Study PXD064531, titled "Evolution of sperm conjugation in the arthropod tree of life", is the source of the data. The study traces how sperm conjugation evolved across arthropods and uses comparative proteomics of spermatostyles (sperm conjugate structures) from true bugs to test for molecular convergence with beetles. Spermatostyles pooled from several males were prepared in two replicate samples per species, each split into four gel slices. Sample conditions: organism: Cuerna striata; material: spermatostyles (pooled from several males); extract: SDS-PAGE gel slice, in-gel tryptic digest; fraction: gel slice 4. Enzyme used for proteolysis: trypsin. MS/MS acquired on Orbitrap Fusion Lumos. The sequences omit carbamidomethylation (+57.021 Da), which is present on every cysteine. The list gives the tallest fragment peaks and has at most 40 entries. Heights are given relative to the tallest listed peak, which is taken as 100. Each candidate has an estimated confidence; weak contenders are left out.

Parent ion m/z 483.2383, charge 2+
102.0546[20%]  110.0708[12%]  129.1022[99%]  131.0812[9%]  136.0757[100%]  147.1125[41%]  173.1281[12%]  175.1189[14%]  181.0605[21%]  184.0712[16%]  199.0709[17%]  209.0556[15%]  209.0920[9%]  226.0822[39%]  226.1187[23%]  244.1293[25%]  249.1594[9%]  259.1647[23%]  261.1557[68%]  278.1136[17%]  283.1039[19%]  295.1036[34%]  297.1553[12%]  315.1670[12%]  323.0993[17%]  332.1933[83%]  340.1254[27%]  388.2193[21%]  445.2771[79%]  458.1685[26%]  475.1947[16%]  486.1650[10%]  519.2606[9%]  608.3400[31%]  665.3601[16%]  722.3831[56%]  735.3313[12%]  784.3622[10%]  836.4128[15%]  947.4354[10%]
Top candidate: ENGGYLANK
Reliability: very high
Modifications: none; Theoretical neutral mass: 964.4614 Da; Precursor mass error: +0.7 ppm; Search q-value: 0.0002; Neutral mass: 964.462 Da
Peaks accounted for:
147.11 y1
261.16 y2
332.19 y3
445.28 y4
608.34 y5
665.36 y6
722.38 y7
129.10 y1-18
244.13 y2-17
315.17 y3-17
226.08 b2-18
283.10 b3-18
340.13 b4-18
102.05 a1
278.11 internal GGY
136.08 Y immonium